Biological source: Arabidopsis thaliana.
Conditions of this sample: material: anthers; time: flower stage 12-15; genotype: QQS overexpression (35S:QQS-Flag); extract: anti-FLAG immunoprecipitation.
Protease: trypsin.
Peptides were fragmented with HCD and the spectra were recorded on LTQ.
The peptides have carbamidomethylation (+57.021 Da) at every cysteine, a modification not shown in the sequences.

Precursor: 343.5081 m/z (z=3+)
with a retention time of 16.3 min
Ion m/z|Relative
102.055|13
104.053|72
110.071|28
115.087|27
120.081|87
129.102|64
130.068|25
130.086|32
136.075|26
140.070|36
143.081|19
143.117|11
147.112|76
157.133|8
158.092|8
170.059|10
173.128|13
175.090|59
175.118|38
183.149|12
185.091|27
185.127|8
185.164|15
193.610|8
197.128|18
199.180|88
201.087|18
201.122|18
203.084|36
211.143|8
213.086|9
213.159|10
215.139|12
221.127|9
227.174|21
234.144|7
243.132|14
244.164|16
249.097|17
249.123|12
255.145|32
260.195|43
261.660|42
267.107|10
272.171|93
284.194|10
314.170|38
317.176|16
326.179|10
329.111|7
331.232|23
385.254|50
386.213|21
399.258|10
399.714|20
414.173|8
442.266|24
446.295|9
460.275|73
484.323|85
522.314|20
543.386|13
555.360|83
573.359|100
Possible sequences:
  ETFEHIPR, 90%
Molecular formula: C46H69N13O14
Calculated mass: 1027.5087 Da
Mass error: -6.0 ppm
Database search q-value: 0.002
Fragment annotation:
- 175.118: y1
- 272.171: y2
- 385.254: y3
- 522.314: y4
- 261.660: y4(2+)
- 326.179: y5(2+)
- 399.714: y6(2+)
- 158.092: y1-NH3
- 255.145: y2-NH3
- 317.176: y5-H2O(2+)
- 213.086: b2-H2O
- 102.055: a1
- 414.173: internal FEH
- 110.071: immonium H
- 120.081: immonium F